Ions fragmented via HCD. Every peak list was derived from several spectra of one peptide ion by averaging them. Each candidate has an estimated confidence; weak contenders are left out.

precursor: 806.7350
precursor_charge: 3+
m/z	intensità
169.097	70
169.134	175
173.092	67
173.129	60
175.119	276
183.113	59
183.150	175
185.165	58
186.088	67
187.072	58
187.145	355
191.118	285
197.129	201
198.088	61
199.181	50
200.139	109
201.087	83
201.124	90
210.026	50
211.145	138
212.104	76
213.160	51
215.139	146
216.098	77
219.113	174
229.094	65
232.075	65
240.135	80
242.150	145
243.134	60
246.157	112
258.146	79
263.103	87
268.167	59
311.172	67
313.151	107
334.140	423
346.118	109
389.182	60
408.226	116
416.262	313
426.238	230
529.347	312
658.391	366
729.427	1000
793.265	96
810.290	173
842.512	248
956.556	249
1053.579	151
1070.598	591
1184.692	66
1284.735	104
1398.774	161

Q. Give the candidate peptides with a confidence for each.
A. AFDMC[Carbamidomethyl]ANPLNTLNNLAELGIAR (0.99)

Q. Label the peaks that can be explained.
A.
  175.119 y1
  246.157 y2
  416.262 y4
  529.347 y5
  658.391 y6
  729.427 y7
  842.512 y8
  956.556 y9
  1070.598 y10
  1284.735 y12
  1398.774 y13
  219.113 b2
  334.140 b3
  810.290 b7
  1053.579 y10-NH3
  793.265 b7-NH3
  191.118 a2
  173.092 AE-CO internal
  183.150 PL-CO internal
  186.088 AN internal
  187.145 TL-CO internal
  197.129 TL-H2O internal
  198.088 NT-H2O internal
  201.087 AE internal
  211.145 PL internal
  212.104 NP internal
  215.139 TL internal
  216.098 NT internal
  229.094 NN internal
  232.075 C[Carbamidomethyl]A internal
  242.150 GIA internal
  243.134 EL internal
  263.103 FD internal
  346.118 C[Carbamidomethyl]AN internal
  426.238 PLNT internal

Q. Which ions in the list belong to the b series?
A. b2, b3 and b7.